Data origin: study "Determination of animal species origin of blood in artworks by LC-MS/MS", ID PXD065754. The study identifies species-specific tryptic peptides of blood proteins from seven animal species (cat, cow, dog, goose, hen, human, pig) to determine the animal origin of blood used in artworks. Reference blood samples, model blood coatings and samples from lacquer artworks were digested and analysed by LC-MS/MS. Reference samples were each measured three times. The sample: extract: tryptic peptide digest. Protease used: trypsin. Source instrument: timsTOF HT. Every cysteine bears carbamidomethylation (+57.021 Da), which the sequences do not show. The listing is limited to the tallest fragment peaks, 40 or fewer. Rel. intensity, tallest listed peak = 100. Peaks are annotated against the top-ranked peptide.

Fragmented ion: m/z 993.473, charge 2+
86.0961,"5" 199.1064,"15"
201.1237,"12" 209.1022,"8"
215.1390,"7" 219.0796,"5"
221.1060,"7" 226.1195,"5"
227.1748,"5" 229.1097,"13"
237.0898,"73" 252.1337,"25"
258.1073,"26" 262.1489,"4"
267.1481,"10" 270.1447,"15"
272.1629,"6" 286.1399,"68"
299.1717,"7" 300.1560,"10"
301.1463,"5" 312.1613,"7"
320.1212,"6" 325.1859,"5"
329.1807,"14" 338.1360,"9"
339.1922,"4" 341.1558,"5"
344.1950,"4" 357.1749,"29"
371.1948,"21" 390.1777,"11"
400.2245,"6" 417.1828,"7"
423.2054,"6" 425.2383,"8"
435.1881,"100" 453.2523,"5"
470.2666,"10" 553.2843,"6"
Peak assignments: 86.10 L/I immonium; 199.11 PT internal; 209.10 AH internal; 215.14 LT internal; 219.08 y2-H2O; 237.09 y2; 252.13 PTA-H2O internal; 258.11 ADA internal; 270.14 PTA internal; 286.14 b3; 299.17 QAV internal; 300.16 DAL internal; 320.12 y3-H2O; 329.18 a4; 338.14 y3; 357.17 b4; 417.18 y4-H2O; 435.19 y4
Top candidate: VADALTQAVAHMDDLPTAM[+15.9949]
How sure: 40%
Next best: nothing close